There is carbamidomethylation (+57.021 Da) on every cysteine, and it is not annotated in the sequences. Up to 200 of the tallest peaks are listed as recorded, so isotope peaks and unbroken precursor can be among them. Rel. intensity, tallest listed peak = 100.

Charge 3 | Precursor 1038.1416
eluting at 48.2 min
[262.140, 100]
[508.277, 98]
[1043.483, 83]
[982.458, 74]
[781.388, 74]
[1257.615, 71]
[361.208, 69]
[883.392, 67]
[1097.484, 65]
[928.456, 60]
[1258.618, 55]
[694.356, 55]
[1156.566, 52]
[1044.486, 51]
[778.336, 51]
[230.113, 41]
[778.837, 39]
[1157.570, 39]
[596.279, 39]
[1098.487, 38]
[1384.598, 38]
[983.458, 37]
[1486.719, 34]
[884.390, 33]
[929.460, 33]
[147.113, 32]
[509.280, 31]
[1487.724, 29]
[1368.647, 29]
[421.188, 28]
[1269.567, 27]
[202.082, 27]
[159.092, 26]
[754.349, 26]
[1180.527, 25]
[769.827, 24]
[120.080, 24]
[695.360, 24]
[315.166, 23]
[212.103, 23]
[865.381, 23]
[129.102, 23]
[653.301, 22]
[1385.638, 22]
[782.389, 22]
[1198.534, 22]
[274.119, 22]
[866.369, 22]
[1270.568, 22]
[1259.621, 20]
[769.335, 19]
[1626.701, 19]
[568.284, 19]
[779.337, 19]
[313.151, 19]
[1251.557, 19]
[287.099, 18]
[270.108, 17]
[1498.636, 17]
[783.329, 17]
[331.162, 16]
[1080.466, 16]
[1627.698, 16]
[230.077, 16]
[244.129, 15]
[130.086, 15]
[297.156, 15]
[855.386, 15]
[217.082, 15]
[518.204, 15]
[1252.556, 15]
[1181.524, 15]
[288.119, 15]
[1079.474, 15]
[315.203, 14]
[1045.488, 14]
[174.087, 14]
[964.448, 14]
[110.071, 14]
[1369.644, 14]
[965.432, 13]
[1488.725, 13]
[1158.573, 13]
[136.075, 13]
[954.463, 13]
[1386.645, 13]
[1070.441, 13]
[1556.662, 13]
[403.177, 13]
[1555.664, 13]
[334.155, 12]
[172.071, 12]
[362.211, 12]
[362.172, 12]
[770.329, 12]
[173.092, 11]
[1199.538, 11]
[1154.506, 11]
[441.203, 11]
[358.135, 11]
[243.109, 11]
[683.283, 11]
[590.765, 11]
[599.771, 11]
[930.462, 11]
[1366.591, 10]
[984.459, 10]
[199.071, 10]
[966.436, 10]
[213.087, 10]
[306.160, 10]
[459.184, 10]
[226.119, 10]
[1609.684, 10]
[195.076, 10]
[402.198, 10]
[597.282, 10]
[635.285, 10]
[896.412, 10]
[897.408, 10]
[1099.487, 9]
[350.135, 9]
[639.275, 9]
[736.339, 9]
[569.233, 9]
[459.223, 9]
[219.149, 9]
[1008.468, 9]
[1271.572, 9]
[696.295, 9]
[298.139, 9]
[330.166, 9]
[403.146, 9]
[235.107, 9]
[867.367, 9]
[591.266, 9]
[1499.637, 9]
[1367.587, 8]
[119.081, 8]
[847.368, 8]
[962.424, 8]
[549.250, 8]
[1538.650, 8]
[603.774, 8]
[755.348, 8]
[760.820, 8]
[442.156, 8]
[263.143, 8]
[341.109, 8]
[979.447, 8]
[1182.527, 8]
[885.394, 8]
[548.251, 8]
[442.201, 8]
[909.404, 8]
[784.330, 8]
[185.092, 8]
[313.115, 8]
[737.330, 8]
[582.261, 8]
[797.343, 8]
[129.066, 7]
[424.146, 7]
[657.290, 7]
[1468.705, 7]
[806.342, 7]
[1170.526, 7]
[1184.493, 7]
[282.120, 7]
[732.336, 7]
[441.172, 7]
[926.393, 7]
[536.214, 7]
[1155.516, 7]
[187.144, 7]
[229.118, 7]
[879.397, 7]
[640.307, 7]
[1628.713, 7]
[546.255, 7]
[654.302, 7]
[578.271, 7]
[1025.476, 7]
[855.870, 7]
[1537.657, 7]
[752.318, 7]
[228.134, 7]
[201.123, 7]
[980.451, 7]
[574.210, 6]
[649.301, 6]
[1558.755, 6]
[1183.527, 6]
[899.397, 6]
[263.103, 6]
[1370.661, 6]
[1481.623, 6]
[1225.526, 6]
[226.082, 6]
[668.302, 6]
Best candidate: NSLSGHGTEVDTADNGATQTLDFSWFVDK
Assignment confidence: 99%
Lower-ranked matches: none in contention
Modifications: none
Intensity explained: 85%
Backbone bonds with an ion: 26 of 28
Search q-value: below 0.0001
Stretches of unproven order: N1-S2, T18-Q19
Identified fragments:
imm H 110.071
imm F 120.080
internal GA 129.066
y1-18 129.102
y1-17 130.086
y1 147.113
imm W 159.092
internal NG 172.071
internal TA 173.092
a2 174.087
internal DT-18 199.071
internal SL 201.123
b2 202.082
internal TQ-18 212.103
internal DT 217.082
internal EV 229.118
internal DN 230.077
internal TQ 230.113
internal FS 235.107
internal NGA 243.109
y2-18 244.129
y2 262.140
internal DF 263.103
y2+i 263.143
internal GTE-18 270.108
internal SW 274.119
internal SGH 282.120
internal DNG 287.099
internal GTE 288.119
b3-18 297.156
b3-17 298.139
internal WF-28 306.160
internal TQT-18 313.151
b3 315.166
internal TEV 330.166
internal TQT 331.162
internal WF 334.155
internal DFS 350.135
internal ADNG 358.135
y3 361.208
internal FVD 362.172
y3+i 362.211
b4 402.198
internal DTAD 403.146
internal FSW-18 403.177
internal FSW 421.188
b9^2 442.201
b5 459.223
y4 508.277
y4+i 509.280
internal DFSW 536.214
internal WFVD 548.251
b11^2 549.250
a6 568.284
b6-18 578.271
b12-18^2 590.765
b12-18^2+i 591.266
b6 596.279
b6+i 597.282
b12^2 599.771
b13^2 635.285
b7 653.301
b7+i 654.302
y5 694.356
y5+i 695.360
b8-18 736.339
b8 754.349
b8+i 755.348
b16-18^2 769.335
b16-17^2 769.827
b16-17^2+i 770.329
b16^2 778.336
b16^2+i 778.837
b16^2+2i 779.337
y6 781.388
y6+i 782.389
b18-17^2 855.870
b9-18 865.381
b9-17 866.369
b9-17+i 867.367
b9 883.392
b9+i 884.390
b9+2i 885.394
y7 928.456
y7+i 929.460
y7+2i 930.462
a10 954.463
b10-18 964.448
b10-17 965.432
b10-17+i 966.436
b10 982.458
b10+i 983.458
b10+2i 984.459
y18^2 1008.468
y8-18 1025.476
y8 1043.483
y8+i 1044.486
y8+2i 1045.488
b11-18 1079.474
b11-17 1080.466
b11 1097.484
b11+i 1098.487
b11+2i 1099.487
y9 1156.566
y9+i 1157.570
y9+2i 1158.573
b12-18 1180.527
b12-18+i 1181.524
b12-18+2i 1182.527
b12-18+3i 1183.527
b12 1198.534
b12+i 1199.538
b13-18 1251.557
b13-18+i 1252.556
y10 1257.615
y10+i 1258.618
y10+2i 1259.621
b13 1269.567
b13+i 1270.568
b13+2i 1271.572
b14-18 1366.591
b14-18+i 1367.587
y11-17 1368.647
y11-17+i 1369.644
b14 1384.598
y12-18 1468.705
b15-17 1481.623
y12 1486.719
y12+i 1487.724
y12+2i 1488.725
b15 1498.636
b15+i 1499.637
b16-18 1537.657
b16-18+i 1538.650
b16 1555.664
b16+i 1556.662
b17-17 1609.684
b17 1626.701
b17+i 1627.698
b17+2i 1628.713

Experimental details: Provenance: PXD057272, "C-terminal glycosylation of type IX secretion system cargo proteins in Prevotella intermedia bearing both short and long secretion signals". The sample comes from Prevotella intermedia ATCC 25611 = DSM 20706. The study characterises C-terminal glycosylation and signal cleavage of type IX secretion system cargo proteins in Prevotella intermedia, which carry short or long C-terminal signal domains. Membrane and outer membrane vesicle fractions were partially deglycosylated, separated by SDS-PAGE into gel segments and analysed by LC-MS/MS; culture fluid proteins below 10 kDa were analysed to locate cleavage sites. The sample was digested using trypsin. Tandem mass spectra were obtained on Orbitrap Fusion Lumos.